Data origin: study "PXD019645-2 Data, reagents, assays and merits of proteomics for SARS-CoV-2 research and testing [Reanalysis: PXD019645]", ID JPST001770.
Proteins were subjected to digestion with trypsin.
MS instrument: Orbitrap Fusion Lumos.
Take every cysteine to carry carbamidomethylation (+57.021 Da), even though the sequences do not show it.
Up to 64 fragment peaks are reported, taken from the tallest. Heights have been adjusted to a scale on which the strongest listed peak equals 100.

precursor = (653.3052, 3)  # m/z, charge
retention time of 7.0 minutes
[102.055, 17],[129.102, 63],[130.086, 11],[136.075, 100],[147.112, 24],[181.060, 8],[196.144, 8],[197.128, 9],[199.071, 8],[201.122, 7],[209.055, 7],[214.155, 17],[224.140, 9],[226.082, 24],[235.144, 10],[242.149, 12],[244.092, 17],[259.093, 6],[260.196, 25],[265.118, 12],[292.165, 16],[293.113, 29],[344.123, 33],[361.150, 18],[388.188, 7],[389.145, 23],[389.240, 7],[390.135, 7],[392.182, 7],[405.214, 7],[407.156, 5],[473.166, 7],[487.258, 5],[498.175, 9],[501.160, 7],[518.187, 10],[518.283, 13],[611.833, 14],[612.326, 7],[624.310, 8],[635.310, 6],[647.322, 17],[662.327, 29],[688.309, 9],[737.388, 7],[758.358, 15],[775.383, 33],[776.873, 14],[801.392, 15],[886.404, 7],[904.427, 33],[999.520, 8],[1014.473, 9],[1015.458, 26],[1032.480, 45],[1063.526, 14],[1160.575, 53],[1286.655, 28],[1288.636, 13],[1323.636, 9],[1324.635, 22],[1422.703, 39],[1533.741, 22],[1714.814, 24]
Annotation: 147.112 [y1 +K], 260.196 [y2 +L], 389.240 [y3 +E], 518.283 [y4 +E], 647.322 [y5 +E], 775.383 [y6 +Q], 388.188 [y6++], 904.427 [y7 +E], 1032.480 [y8 +Q], 1160.575 [y9 +K], 1323.636 [y10 +Y], 662.327 [y10++], 1422.703 [y11 +V], 1714.814 [y13 +YE], 244.092 [b2 +EN], 407.156 [b3 +Y], 129.102 [y1-H2O], 130.086 [y1-NH3], 758.358 [y6-NH3], 886.404 [y7-H2O], 1014.473 [y8-H2O], 1015.458 [y8-NH3], 1533.741 [y12-H2O], 226.082 [b2-H2O], 389.145 [b3-H2O], 390.135 [b3-NH3], 518.187 [b4-H2O], 102.055 [a1], 259.093 [internal EE], 265.118 [internal YE-CO], 292.165 [internal YK], 293.113 [internal YE], 392.182 [internal YEV], 136.075 [Y immonium]
Sequences that fit:
* ENYEVYKQEQEEELK (prob. 0.99)
Modified residues: none; Formula: C85H128N20O33; Mass error: -0.8 ppm; Intensity explained: 69%; Backbone bonds with an ion: 13 of 14; Neutral mass: 1956.894 Da; Stretches of unproven order: E1-N2